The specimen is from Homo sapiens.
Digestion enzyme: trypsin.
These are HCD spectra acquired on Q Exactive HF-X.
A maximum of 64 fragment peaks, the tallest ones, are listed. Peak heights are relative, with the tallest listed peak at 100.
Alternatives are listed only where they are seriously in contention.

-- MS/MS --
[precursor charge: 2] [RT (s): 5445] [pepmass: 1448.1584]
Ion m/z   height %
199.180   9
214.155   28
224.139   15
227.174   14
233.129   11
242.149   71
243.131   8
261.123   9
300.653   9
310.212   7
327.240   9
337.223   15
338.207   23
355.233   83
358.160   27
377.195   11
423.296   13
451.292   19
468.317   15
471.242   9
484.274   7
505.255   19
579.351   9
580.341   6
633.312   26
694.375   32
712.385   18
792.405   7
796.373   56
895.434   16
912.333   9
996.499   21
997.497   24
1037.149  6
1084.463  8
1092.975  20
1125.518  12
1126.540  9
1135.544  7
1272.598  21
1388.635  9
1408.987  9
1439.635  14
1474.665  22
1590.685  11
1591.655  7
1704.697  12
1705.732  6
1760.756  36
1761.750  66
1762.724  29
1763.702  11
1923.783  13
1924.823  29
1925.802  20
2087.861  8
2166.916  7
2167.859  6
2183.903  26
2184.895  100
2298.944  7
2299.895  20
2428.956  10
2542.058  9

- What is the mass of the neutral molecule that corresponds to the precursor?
  2894.302 Da [(m/z − 1.00728) × 2].

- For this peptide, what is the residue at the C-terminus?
  Residue: arginine (R).

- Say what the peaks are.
  internal-LI-CO (199.180), a2 (214.155), b2-H2O (224.139), internal-LI (227.174), internal-PY-CO (233.129), b2 (242.149), internal-IE (243.131), internal-PY (261.123), a3 (327.240), b3-H2O (337.223), b3-NH3 (338.207), b3 (355.233), internal-IED (358.160), y3 (377.195), b4-NH3 (451.292), b4 (468.317), internal-IIED (471.242), y4 (505.255), b5-H2O (579.351), b5-NH3 (580.341), y5 (633.312), b6-H2O (694.375), b6 (712.385), b7-NH3 (792.405), y6 (796.373), y7 (895.434), y8 (996.499), y8 M+1 (997.497), y9 (1125.518), y10 (1272.598), prec-NH3(2+) (1439.635), y12 (1474.665), y15 (1760.756), y15 M+1 (1761.750), y16 (1923.783), y18-NH3 (2166.916), y18 (2183.903), y19 (2298.944)

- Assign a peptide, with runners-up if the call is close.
  QLIIEDPYYGNDSDFETVYQQCVR, 99%

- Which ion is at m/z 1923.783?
  m/z 1923.783 represents y16, namely the last 16 residues (YGNDSDFETVYQQCVR), charge 1+.

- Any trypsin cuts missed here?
  There are none.